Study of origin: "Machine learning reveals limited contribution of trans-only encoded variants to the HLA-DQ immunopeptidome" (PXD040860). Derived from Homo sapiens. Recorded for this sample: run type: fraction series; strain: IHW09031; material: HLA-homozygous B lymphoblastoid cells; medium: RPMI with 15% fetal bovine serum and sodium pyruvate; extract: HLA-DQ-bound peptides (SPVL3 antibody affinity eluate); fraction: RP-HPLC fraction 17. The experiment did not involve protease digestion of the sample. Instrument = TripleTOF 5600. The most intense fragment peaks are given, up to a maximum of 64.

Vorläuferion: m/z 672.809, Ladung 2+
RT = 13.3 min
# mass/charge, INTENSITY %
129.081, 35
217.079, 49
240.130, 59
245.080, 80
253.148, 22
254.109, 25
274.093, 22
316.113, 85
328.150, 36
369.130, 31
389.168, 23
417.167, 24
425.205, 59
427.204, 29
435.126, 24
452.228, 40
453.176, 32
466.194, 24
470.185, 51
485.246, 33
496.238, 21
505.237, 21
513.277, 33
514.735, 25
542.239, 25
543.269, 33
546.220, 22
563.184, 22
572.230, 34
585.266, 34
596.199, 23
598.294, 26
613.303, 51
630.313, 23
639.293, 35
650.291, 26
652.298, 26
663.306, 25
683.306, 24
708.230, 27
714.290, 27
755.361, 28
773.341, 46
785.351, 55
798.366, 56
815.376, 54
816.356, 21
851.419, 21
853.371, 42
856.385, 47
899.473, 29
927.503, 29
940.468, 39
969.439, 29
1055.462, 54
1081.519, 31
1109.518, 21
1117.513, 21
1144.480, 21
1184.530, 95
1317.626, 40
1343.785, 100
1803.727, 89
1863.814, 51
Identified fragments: 1184.530 [b15], 316.113 [b3], 245.080 [b2], 785.351 [b10], 613.303 [y8-H2O], 217.079 [a2], 856.385 [b11], 940.468 [y13-H2O], 572.230 [b7], 369.130 [b4-H2O], 755.361 [y10-H2O], 714.290 [b9], 542.239 [y7-H2O], 1109.518 [b14-H2O]
Likeliest peptide: DEAAGGAAAAAAEAGAA (90%)
PTMs: none | Monoisotopic mass: 1343.5953 Da | Cleavages seen: 7 of 16 | Source protein: Myristoylated alanine-rich C-kinase substrate (MARCKS, P29966) | Position in protein: 194-210 | Species: Homo sapiens | Precursor neutral mass: 1343.603 Da